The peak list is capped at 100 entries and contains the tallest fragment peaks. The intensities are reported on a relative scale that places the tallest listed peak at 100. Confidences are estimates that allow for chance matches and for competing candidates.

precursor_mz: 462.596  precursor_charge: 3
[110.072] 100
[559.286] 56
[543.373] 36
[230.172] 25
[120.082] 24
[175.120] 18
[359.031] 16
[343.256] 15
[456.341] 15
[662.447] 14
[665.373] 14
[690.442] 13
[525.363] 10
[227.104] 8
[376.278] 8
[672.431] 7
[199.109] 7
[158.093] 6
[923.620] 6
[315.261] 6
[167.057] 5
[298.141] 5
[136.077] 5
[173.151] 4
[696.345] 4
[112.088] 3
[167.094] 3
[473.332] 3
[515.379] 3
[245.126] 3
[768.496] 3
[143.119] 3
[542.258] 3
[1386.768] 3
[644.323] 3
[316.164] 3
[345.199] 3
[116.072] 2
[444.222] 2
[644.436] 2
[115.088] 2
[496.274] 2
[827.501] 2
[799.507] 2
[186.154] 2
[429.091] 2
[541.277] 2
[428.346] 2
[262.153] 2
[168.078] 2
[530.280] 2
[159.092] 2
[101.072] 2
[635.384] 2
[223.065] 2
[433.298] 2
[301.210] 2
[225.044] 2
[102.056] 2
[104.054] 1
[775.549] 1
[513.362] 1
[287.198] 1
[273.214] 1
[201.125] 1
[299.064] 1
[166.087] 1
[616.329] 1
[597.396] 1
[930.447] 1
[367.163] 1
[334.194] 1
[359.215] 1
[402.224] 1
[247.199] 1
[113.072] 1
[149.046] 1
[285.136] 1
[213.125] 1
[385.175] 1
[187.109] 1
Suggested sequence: (+229.16)-IISFHPEASR (confidence 0.70); alternatively (+229.16)-LISFHPEASR (confidence 0.30)
These differ only by I and L, which have the same mass.
Marked peaks, assuming the first: 102.06 imm(E); 110.07 imm(H); 112.09 imm(R-17); 120.08 imm(F); 158.09 y1-17; 175.12 y1; 199.11 int(PE-28); 201.13 int(IS); 227.10 int(PE); 230.17 intact tag; 245.13 y2-17; 262.15 y2; 285.14 int(FH); 298.14 int(PEA); 315.26 a1; 316.16 y3-17; 343.26 b1; 385.18 int(PEAS); 428.35 a2; 444.22 y4-18; 456.34 b2; 515.38 a3; 525.36 b3-18; 541.28 y5-18; 542.26 y5-17; 543.37 b3; 559.29 y5; 662.45 a4; 672.43 b4-18; 690.44 b4; 696.35 y6; 799.51 a5; 827.50 b5; 930.45 y8

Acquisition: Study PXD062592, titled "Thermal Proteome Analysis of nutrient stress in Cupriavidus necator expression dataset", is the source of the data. This one is from Cupriavidus necator H16. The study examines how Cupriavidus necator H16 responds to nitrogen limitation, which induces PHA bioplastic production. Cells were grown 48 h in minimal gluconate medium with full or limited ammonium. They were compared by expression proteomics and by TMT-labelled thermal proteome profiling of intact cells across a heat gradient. Conditions of this sample: strain: H16; material: cells. Peptides were generated by digestion with trypsin. The peptides were measured on Q Exactive. Processing: isotope clusters collapsed and converted to charge 1; other peaks left as measured.